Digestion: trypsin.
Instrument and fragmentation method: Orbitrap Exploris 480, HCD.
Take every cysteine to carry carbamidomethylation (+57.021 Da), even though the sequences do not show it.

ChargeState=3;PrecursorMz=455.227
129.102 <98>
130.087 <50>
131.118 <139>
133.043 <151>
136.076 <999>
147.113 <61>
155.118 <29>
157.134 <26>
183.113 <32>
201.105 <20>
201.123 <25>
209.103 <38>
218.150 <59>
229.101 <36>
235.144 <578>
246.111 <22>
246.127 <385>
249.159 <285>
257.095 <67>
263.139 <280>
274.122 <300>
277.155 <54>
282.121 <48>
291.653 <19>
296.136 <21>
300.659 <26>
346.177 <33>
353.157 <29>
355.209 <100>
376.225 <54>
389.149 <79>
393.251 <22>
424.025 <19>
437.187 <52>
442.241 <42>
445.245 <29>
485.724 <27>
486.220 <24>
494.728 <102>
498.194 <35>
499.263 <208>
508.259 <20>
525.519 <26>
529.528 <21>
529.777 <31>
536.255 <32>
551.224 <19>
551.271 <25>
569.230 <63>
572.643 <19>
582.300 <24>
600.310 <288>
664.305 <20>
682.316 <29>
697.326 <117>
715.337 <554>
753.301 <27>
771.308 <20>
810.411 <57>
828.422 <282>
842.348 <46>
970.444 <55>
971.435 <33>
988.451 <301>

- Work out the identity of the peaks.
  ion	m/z
y1+	147.113
y2+	218.150
y3+	355.209
y4+	442.241
y5+	499.263
y6+	600.310
y6++	300.659
y7+	715.337
y8+	828.422
y9+	988.451
y9++	494.728
y10++	551.271
b2+	263.139
b3+	376.225
b4+	536.255
y1-H2O+	129.102
y1-NH3+	130.087
y2-NH3+	201.123
y6-H2O+	582.300
y6-H2O++	291.653
y7-H2O+	697.326
y8-H2O+	810.411
y9-H2O+	970.444
y9-H2O++	485.724
y9-NH3++	486.220
a2+	235.144
a4+	508.259
int. HA	209.103
int. TGS	246.111
int. IC-CO	246.127
int. YI-CO	249.159
int. IC	274.122
int. YI	277.155
int. GSH	282.121
int. SHA	296.136
int. GSHA	353.157
int. CID	389.149
int. YIC	437.187
immonium C(cam)	133.043
immonium Y	136.076

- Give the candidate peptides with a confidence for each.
  VYICIDTGSHAK
Match confidence: 99%

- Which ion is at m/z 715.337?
  What appears at m/z 715.337 is y7+, namely the last 7 residues (DTGSHAK), charge 1+.

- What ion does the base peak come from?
  For m/z 136.076, the assignment is immonium Y: the immonium ion of tyrosine.